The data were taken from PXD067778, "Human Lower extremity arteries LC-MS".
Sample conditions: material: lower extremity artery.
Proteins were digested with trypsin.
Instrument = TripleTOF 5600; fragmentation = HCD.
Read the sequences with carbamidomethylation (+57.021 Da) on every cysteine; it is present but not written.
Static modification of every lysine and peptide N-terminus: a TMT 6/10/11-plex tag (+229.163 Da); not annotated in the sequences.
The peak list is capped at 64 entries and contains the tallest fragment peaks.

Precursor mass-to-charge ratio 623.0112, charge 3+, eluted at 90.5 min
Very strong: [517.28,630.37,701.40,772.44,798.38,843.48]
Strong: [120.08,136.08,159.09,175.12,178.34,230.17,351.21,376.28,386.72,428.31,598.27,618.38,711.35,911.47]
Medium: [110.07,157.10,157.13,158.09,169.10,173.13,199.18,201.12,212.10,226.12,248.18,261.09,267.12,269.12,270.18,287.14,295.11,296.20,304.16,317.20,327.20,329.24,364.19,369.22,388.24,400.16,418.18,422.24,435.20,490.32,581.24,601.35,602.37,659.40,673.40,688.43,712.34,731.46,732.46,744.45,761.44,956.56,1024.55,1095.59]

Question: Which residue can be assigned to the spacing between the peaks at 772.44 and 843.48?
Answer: The difference is 71.04, which corresponds to alanine (A), residue mass 71.04.

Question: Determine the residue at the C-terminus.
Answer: The residue is arginine (R).

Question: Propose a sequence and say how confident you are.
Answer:
1. SAELAAALLSIYMER [secure]

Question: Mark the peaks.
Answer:
mz,ion
175.12,y1
304.16,y2
435.20,y3
598.27,y4
711.35,y5
798.38,y6
911.47,y7
1024.55,y8
1095.59,y9
317.20,b1
388.24,b2
517.28,b3
630.37,b4
701.40,b5
772.44,b6
843.48,b7
956.56,b8
158.09,y1-NH3
287.14,y2-NH3
418.18,y3-NH3
581.24,y4-NH3
673.40,a5
744.45,a6
173.13,int. LS-CO
201.12,int. LS
261.09,int. ME
267.12,int. YM-CO
295.11,int. YM
327.20,int. LAAA
364.19,int. SIY
136.08,Y immonium
230.17,whole tag